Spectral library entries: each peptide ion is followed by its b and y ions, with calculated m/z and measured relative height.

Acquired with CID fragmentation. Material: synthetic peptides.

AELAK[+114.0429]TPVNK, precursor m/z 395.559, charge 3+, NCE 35
201.087[260] b2
229.142[160] y4(2+)
261.156[20] y2
279.666[50] y5(2+)
314.171[170] b3
360.224[30] y3
364.701[220] b6(2+)
385.208[90] b4
400.735[70] y6(2+)
436.253[210] y7(2+)
457.277[440] y4
492.795[999] y8(2+)
557.317[20] y9(2+)
558.325[110] y5
627.346[20] b5
728.394[40] b6

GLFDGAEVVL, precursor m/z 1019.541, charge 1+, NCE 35
459.281[10] y4
561.267[30] b6
587.340[20] y6
690.309[120] b7
702.367[150] y7
789.378[659] b8
849.435[160] y8
888.446[999] b9

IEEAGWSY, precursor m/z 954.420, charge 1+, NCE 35
372.177[40] b3
443.214[60] b4
455.193[80] y3
500.235[70] b5
512.214[120] y4
583.251[120] y5
686.314[999] b6
712.294[160] y6
773.346[539] b7
841.336[20] y7

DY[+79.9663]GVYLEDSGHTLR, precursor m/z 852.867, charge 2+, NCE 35
288.203[30] y2
359.064[100] b2
389.251[100] y3
416.085[320] b3
514.262[20] y9(2+)
515.154[220] b4
526.310[60] y4
583.331[180] y5
595.794[110] y10(2+)
645.328[50] y11(2+)
658.745[20] b11(2+)
670.363[519] y6
673.839[260] y12(2+)
678.217[150] b5
709.269[20] b12(2+)
785.390[500] y7
791.301[130] b6
795.353[480] y13(2+)
914.433[759] y8
920.344[100] b7
1027.517[769] y9
1035.371[160] b8
1122.403[40] b9
1179.424[20] b10
1190.580[999] y10
1289.648[60] y11
1316.483[80] b11
1346.670[30] y12
1417.531[20] b12
1530.615[60] b13

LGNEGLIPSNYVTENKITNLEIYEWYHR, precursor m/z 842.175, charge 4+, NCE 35
414.198[30] b4
475.241[10] y3
584.304[20] b6
661.320[20] y4
697.388[40] b7
790.363[30] y5
791.062[30] y18(3+)
818.910[20] y12(2+)
858.087[20] y20(3+)
890.438[999] y21(3+)
928.133[420] y22(3+)
939.979[10] y14(2+)
953.426[30] y6
965.827[160] y23(3+)
984.835[340] y24(3+)
1004.500[20] y15(2+)
1027.849[70] y25(3+)
1055.024[50] y16(2+)
1066.510[30] y7
1084.870[40] y27(3+)
1086.071[20] b20(2+)
1104.558[30] y17(2+)
1335.153[90] y21(2+)

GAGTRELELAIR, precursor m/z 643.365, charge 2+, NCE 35
287.135[38] b4
288.203[77] y2
357.729[38] y6(2+)
359.240[115] y3
422.250[58] y7(2+)
443.236[230] b5
464.248[288] b9(2+)
472.324[999] y4
499.767[58] b10(2+)
500.301[38] y8(2+)
550.825[38] y9(2+)
556.309[38] b11(2+)
572.279[135] b6
579.336[135] y10(2+)
601.367[211] y5
614.854[58] y11(2+)
685.363[96] b7
714.451[941] y6
814.405[884] b8
843.493[557] y7
927.489[211] b9
998.527[615] b10
999.595[250] y8
1111.611[519] b11

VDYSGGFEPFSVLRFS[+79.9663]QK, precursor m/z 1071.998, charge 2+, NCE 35
442.170[110] y3
465.198[20] b4
522.219[10] b5
579.241[10] b6
589.238[40] y4
596.300[20] y9(2+)
644.826[10] y10(2+)
709.347[20] y11(2+)
726.309[80] b7
745.339[110] y5
782.882[40] y12(2+)
811.392[90] y13(2+)
839.903[110] y14(2+)
851.417[30] b15(2+)
855.352[270] b8
858.423[90] y6
883.419[120] y15(2+)
934.916[50] b16(2+)
952.405[40] b9
957.492[150] y7
964.951[999] y16(2+)
998.946[60] b17(2+)
1022.464[60] y17(2+)
1044.524[270] y8
1099.473[70] b10
1186.505[40] b11
1191.592[420] y9
1285.573[50] b12
1288.645[390] y10
1398.658[40] b13
1417.688[70] y11
1554.759[150] b14
1564.756[30] y12
1678.799[10] y14
1701.827[200] b15
1868.825[10] b16
1996.884[20] b17

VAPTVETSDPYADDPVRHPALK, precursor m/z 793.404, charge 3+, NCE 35
739.891[333] y13(2+)
840.921[250] y15(2+)
891.444[333] y16(2+)
955.966[999] y17(2+)
1005.500[250] y18(2+)
1056.024[167] y19(2+)
1104.550[416] y20(2+)

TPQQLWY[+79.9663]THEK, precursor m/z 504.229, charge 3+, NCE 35
147.113[44] y1
199.108[222] b2
257.635[289] y4(2+)
276.155[111] y2
327.166[67] b3
379.149[266] y5(2+)
413.214[133] y3
455.225[355] b4
472.189[777] y6(2+)
514.262[400] y4
528.731[222] y7(2+)
568.309[666] b5
592.760[133] y8(2+)
618.266[178] b9(2+)
656.790[378] y9(2+)
682.787[266] b10(2+)
705.316[977] y10(2+)
754.388[133] b6
757.292[999] y5
943.371[266] y6
997.418[44] b7
1056.455[22] y7

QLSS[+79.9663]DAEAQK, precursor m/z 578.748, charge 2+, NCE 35
242.150[150] b2
273.648[20] y5(2+)
275.171[180] y2
329.182[140] b3
331.161[30] y6(2+)
346.208[909] y3
414.660[30] y7(2+)
458.176[420] y8(2+)
475.251[460] y4
496.180[290] b4
514.718[100] y9(2+)
546.288[999] y5
611.207[80] b5
661.315[160] y6
682.244[50] b6
811.287[569] b7
828.313[180] y7
882.324[60] b8
915.346[430] y8
1010.383[110] b9
1028.430[30] y9

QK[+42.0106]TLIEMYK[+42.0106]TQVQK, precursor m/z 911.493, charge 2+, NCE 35
275.171[30] y2
299.171[40] b2
374.240[90] y3
400.219[40] b3
468.761[30] y7(2+)
502.298[110] y4
513.303[50] b4
598.803[10] y9(2+)
603.346[310] y5
610.323[30] b9(2+)
626.387[100] b5
755.430[80] b6
762.411[20] y12(2+)
773.452[340] y6
774.411[80] b12(2+)
838.440[10] b13(2+)
847.463[30] y13(2+)
886.470[70] b7
936.515[410] y7
1049.534[80] b8
1067.555[420] y8
1196.598[999] y9
1219.639[130] b9
1309.682[310] y10
1320.687[70] b10
1422.766[120] y11
1448.745[70] b11
1523.814[230] y12
1547.814[90] b12
1675.872[40] b13

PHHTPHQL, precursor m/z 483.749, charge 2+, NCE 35
235.119[999] b2
237.116[20] b4(2+)
260.160[130] y2
354.172[70] b6(2+)
366.693[100] y6(2+)
372.178[210] b3
397.219[190] y3
418.202[619] b7(2+)
435.222[460] y7(2+)
473.226[260] b4
494.272[320] y4
570.278[30] b5
595.320[240] y5
707.337[190] b6
732.379[669] y6
869.438[10] y7

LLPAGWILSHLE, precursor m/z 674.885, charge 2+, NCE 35
227.175[10] b2
398.203[10] y3
485.235[30] y4
544.816[30] b10(2+)
561.801[999] y10(2+)
598.320[30] y5
601.358[30] b11(2+)
618.343[10] y11(2+)
638.366[30] b6
711.404[20] y6
751.450[20] b7
864.534[20] b8
897.483[10] y7
951.566[10] b9
954.504[30] y8
1088.625[20] b10
1122.594[100] y10